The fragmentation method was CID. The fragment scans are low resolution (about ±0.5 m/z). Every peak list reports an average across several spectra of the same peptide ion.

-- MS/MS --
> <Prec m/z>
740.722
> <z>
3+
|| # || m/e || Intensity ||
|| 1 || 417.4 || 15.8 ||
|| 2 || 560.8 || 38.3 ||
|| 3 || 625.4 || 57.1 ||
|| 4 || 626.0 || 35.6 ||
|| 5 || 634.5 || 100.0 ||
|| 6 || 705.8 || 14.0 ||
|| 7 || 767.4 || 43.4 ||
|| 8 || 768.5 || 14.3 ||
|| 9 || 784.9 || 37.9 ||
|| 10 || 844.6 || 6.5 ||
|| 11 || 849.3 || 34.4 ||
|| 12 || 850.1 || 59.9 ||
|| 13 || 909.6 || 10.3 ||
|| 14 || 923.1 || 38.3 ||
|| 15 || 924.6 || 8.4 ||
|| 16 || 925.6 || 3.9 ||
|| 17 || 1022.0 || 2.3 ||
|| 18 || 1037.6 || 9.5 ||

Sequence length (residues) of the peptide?
Peptide length = 15 residues.

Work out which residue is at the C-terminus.
It is lysine (K).

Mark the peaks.
560.8  b9-H2O^2
625.4  b10-H2O^2
634.5  b10^2
705.8  y9^2
767.4  y4
768.5  y4 isotope
784.9  b12^2
849.3  b13^2
923.1  b14^2
924.6  b7
925.6  b7 isotope
1037.6  b8

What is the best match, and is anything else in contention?
[TMT6plex]-GAHGVC[Carbamidomethyl]ILTEWDEFK[TMT6plex]
Confidence: very strong

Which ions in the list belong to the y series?
y4 and y9.

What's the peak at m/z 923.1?
m/z: 923.1 | Ion: b14^2 | Description: the first 14 residues (GAHGVCILTEWDEF), charge 2+

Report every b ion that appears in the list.
b7, b8, b10, b12, b13 and b14.